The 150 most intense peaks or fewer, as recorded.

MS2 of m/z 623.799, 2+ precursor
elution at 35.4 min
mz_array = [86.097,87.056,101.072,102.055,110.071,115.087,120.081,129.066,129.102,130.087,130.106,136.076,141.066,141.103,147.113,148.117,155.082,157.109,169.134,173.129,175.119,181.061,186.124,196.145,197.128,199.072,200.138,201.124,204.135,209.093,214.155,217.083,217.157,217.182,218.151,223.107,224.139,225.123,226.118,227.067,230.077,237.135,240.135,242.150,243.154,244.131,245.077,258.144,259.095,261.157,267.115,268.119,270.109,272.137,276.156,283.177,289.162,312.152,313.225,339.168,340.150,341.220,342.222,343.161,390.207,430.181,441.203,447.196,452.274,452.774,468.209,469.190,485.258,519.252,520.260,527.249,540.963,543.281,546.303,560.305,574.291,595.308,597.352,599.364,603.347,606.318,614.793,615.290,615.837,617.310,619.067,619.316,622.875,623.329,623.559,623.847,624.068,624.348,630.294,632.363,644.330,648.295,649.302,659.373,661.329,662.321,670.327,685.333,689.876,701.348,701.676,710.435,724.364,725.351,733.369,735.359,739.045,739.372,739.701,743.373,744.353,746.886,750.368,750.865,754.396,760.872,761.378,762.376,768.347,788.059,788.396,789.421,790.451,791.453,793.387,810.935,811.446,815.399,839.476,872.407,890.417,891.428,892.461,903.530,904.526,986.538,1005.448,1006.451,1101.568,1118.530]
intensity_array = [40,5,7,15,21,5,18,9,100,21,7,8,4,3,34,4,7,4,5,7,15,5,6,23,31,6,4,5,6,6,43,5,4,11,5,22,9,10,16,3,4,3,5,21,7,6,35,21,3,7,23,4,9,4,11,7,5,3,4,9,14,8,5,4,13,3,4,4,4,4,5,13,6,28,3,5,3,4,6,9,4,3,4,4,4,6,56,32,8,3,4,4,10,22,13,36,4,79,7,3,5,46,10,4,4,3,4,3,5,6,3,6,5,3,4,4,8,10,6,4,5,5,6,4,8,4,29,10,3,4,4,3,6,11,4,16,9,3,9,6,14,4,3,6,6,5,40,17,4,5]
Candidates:
- QIDELEETNR (prob. 99%)
Modifications: none | Matched intensity: 34% | Protein: Filamin A-interacting protein 1-like (Filip1l, Q6P6L0)
What each peak is: 86.097 = immonium L/I; 87.056 = immonium N; 101.072 = a1; 102.055 = immonium E; 157.109 = y1-H2O; 175.119 = y1; 214.155 = a2; 224.139 = b2-H2O; 225.123 = b2-NH3; 242.150 = b2; 243.154 = b2 13C; 272.137 = y2-NH3; 289.162 = y2; 339.168 = b3-H2O; 340.150 = b3-NH3; 390.207 = y3; 468.209 = b4-H2O; 469.190 = b4-NH3; 519.252 = y4; 520.260 = y4 13C; 614.793 = prec-H2O²⁺; 615.290 = prec-H2O²⁺ 13C; 648.295 = y5; 649.302 = y5 13C; 743.373 = y6-H2O; 744.353 = y6-NH3; 761.378 = y6; 762.376 = y6 13C; 872.407 = y7-H2O; 890.417 = y7; 891.428 = y7 13C; 1005.448 = y8; 1006.451 = y8 13C; 1118.530 = y9

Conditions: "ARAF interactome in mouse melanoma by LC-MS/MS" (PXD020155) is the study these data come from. Sample: Mus musculus. Conditions of this sample: strain: NRAS-mutated mouse melanoma cells; material: cultured melanoma cells; medium: HAM F-12 with 10% fetal bovine serum; extract: anti-ARAF immunoprecipitation, on-bead tryptic digest. The proteins had been digested by trypsin. The peptide ions were fragmented by HCD; the mass spectrometer was Q Exactive HF-X.